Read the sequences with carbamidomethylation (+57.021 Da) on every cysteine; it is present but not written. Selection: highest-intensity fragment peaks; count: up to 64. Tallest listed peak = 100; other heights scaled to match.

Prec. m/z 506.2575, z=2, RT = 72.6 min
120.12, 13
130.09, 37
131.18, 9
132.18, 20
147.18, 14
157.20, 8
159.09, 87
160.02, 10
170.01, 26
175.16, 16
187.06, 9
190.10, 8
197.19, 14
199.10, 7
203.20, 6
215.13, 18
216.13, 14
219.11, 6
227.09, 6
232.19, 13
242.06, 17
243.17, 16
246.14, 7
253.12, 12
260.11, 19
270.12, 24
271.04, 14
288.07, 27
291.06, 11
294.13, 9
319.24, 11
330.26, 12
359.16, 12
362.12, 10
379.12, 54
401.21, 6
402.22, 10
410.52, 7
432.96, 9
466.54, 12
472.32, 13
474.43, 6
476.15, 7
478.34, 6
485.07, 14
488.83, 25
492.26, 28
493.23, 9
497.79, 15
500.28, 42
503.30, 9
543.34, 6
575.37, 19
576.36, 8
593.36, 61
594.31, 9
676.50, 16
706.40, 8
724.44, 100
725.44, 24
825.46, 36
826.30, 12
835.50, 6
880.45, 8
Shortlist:
1) WTMTIFGR, probability 0.99
PTMs: none; Molecular formula: C47H70N12O11S; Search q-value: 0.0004; Measured neutral mass: 1010.500 Da; Residues whose order the peaks leave open: none
Peak labels:
| m/z | ion |
|---|---|
| 175.16 | y1 |
| 232.19 | y2 |
| 379.12 | y3 |
| 492.26 | y4 |
| 593.36 | y5 |
| 724.44 | y6 |
| 825.46 | y7 |
| 288.07 | b2 |
| 157.20 | y1-H2O |
| 215.13 | y2-NH3 |
| 575.37 | y5-H2O |
| 706.40 | y6-H2O |
| 270.12 | b2-H2O |
| 401.21 | b3-H2O |
| 260.11 | a2 |
| 120.12 | Imm-F |
| 493.23 | y4 isotope |
| 594.31 | y5 isotope |
| 725.44 | y6 isotope |
| 826.30 | y7 isotope |

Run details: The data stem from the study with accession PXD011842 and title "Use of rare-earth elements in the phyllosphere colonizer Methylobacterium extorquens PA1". The sample comes from Methylorubrum extorquens PA1. The sample: strain: PA1; material: bacterial cells; setting: in planta (Arabidopsis thaliana phyllosphere). The protease used was trypsin. The spectra come from Orbitrap Fusion, and fragmentation was by HCD. Fragment m/z values are accurate only to about 0.5.